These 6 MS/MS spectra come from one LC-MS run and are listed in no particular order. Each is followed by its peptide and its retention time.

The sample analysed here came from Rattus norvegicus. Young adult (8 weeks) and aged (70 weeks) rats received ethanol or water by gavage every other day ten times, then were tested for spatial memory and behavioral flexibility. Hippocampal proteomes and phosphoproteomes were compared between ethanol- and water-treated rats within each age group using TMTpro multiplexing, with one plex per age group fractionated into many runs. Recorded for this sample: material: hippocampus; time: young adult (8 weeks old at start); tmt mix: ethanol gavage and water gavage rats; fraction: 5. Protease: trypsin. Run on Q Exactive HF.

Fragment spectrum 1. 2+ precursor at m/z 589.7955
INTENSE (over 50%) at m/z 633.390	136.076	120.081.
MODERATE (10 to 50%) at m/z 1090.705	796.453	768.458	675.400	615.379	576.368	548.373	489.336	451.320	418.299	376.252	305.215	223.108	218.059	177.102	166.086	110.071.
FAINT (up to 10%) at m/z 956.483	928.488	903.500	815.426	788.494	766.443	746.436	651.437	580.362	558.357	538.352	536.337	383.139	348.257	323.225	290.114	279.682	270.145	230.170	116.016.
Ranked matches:
- (tmtpro)-ALSGYC(cam)GF, probability 0.99
Labelled peaks:
m/z 120.081: imm(F)
m/z 136.076: imm(Y)
m/z 166.086: y1
m/z 218.059: internal-C(cam)G
m/z 223.108: y2
m/z 305.215: intact tag
m/z 348.257: a1
m/z 376.252: b1
m/z 383.139: y3
m/z 489.336: b2
m/z 548.373: a3
m/z 558.357: b3-H2O
m/z 576.368: b3
m/z 615.379: b4-H2O
m/z 633.390: b4
m/z 768.458: a5
m/z 796.453: b5
m/z 928.488: a6
m/z 956.483: b6
Eluted at 88.8 min

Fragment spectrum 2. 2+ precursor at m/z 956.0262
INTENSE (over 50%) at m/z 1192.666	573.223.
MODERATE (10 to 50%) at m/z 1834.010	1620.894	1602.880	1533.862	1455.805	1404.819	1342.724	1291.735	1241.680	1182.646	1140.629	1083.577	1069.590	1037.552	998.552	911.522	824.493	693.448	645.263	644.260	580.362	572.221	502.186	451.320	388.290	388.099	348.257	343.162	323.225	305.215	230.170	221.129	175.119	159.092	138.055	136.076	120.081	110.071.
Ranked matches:
- DGLGILTTAASSMLEK(tmtpro), probability 0.99
Labelled peaks:
m/z 305.215: intact tag
m/z 343.162: b4
m/z 451.320: y1
m/z 580.362: y2
m/z 693.448: y3
m/z 824.493: y4
m/z 911.522: y5
m/z 998.552: y6
m/z 1069.590: y7
m/z 1140.629: y8
m/z 1241.680: y9
m/z 1342.724: y10
m/z 1455.805: y11
Eluted at 106.1 min

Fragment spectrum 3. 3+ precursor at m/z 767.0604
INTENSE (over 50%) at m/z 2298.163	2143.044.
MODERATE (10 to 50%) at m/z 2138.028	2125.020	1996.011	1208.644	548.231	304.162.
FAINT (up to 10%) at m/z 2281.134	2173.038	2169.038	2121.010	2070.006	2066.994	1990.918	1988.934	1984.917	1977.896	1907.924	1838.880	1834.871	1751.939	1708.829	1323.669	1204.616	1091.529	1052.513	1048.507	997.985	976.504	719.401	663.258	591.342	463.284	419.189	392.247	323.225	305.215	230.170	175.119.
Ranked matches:
- (tmtpro)-SAQQQEDIK(tmtpro)DEDER, probability 0.99
Labelled peaks:
m/z 175.119: y1
m/z 304.162: y2
m/z 305.215: intact tag
m/z 392.247: b1
m/z 419.189: y3
m/z 463.284: b2
m/z 548.231: y4
m/z 591.342: b3
m/z 663.258: y5
m/z 719.401: b4
m/z 976.504: b6
m/z 1091.529: b7
m/z 1204.616: b8
m/z 1208.644: y7
m/z 1323.669: y8
m/z 1708.829: y11
m/z 1751.939: b10
m/z 1907.924: y13
m/z 1996.011: b12
Eluted at 35.6 min

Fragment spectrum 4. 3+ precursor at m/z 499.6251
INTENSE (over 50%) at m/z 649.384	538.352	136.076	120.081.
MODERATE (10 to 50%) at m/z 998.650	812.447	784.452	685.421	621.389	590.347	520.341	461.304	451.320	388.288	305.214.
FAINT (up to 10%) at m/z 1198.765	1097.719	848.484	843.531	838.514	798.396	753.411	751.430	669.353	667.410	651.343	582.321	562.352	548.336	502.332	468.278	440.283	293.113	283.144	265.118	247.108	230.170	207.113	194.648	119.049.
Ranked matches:
- SK(tmtpro)EYFSK(tmtpro), probability 0.99
Labelled peaks:
m/z 120.081: imm(F)
m/z 136.076: imm(Y)
m/z 265.118: internal-EY-CO
m/z 293.113: internal-EY
m/z 305.214: intact tag
m/z 451.320: y1
m/z 502.332: b2-H2O
m/z 520.341: b2
m/z 538.352: y2
m/z 562.352: internal-K(tmtpro)E
m/z 621.389: a3
m/z 649.384: b3
m/z 667.410: y3-H2O
m/z 685.421: y3
m/z 784.452: a4
m/z 812.447: b4
m/z 848.484: y4
Eluted at 44.2 min

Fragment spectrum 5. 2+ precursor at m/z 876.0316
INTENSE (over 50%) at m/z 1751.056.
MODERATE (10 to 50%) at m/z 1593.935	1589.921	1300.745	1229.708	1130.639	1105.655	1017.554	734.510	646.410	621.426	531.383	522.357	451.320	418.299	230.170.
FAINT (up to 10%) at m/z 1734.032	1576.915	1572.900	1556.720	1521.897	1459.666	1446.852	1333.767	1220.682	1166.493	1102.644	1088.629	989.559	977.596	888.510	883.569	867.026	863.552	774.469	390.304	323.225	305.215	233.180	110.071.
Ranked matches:
- (tmtpro)-LLDQNELVAK(tmtpro), probability 0.99
Labelled peaks:
m/z 305.215: intact tag
m/z 390.304: a1
m/z 418.299: b1
m/z 451.320: y1
m/z 522.357: y2
m/z 531.383: b2
m/z 621.426: y3
m/z 646.410: b3
m/z 734.510: y4
m/z 774.469: b4
m/z 863.552: y5
m/z 867.026: precursor-H2O++
m/z 888.510: b5
m/z 977.596: y6
m/z 989.559: a6
m/z 1017.554: b6
m/z 1088.629: y7-NH3
m/z 1102.644: a7
m/z 1105.655: y7
m/z 1130.639: b7
m/z 1220.682: y8
m/z 1229.708: b8
m/z 1300.745: b9
m/z 1333.767: y9
m/z 1751.056: precursor
Eluted at 83.6 min

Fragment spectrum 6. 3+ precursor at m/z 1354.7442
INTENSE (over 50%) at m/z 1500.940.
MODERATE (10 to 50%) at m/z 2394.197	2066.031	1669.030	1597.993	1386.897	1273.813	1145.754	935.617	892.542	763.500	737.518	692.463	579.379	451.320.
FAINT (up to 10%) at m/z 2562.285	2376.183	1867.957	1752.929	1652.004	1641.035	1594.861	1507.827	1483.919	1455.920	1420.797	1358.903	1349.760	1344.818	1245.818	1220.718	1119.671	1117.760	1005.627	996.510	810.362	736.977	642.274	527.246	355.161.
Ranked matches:
- (tmtpro)-K(tmtpro)PTPIQLNPAPDGSAVN(deam)GTSSAETNLEALQK(tmtpro), probability 0.98
Labelled peaks:
m/z 451.320: y1
m/z 527.246: internal-PDGSAV
m/z 579.379: y2
m/z 692.463: y3
m/z 737.518: b1
m/z 763.500: y4
m/z 892.542: y5
m/z 935.617: b3
m/z 1005.627: y6
m/z 1117.760: a5
m/z 1119.671: y7
m/z 1145.754: b5
m/z 1220.718: y8
m/z 1245.818: a6
m/z 1273.813: b6
m/z 1349.760: y9
m/z 1358.903: a7
m/z 1386.897: b7
m/z 1420.797: y10
m/z 1483.919: b8-NH3
m/z 1500.940: b8
m/z 1507.827: y11
m/z 1594.861: y12
m/z 1597.993: b9
m/z 1641.035: a10
m/z 1652.004: b10-NH3
m/z 1669.030: b10
m/z 1752.929: y14
m/z 1867.957: y15
m/z 2376.183: y21-H2O
m/z 2394.197: y21
m/z 2562.285: y23
Eluted at 86.6 min